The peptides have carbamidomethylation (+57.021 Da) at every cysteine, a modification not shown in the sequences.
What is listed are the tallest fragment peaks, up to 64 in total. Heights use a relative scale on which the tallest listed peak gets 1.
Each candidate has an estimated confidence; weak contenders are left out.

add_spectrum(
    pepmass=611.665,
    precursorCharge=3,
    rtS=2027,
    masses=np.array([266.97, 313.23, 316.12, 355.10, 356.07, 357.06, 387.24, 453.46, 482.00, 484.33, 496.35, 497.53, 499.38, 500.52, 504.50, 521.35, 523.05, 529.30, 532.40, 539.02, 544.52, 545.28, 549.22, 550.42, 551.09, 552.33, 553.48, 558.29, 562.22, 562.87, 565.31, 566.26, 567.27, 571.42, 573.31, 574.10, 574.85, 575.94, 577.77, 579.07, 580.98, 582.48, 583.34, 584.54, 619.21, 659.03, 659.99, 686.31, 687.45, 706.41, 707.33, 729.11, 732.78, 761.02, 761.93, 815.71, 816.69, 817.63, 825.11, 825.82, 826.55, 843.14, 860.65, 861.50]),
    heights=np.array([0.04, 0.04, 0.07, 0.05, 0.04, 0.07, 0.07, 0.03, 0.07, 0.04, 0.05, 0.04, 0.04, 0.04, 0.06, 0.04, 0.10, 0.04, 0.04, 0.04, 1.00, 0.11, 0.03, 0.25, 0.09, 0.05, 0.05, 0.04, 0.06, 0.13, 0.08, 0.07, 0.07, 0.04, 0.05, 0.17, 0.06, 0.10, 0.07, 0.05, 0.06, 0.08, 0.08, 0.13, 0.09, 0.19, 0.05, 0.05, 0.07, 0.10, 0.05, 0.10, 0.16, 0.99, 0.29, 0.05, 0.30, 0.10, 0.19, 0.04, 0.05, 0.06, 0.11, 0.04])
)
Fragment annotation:
y(5)	619.21
y(6)	706.41
y(12)++	659.03
y(13)++	732.78
y(14)++	761.02
y(15)++	825.11
y(15)+++	550.42
y(16)++	860.65
y(16)+++	574.10
b(3)	313.23
y(6) isotope	707.33
Top candidate: IAQGM[Oxidation]VPITTVSHHVAR
Match confidence: 99%
Modifications: oxidation on M5; Monoisotopic mass: 1831.9727 Da; Intensity explained: 34%; Bond coverage: 7 of 16; From protein: Uncharacterized protein (TCDM_01305, V5BUH4); Species: Trypanosoma cruzi; Measured neutral mass: 1831.973 Da

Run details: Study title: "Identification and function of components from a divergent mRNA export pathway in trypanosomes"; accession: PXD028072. Sampled organism(s): Trypanosoma cruzi Dm28c. Sample details: strain: Dm28c; treatment: pull-down bait TcSub2. Protein digestion was performed with trypsin. The data come from LTQ Orbitrap XL ETD. Fragment masses are of low resolution, good to about 0.5 m/z.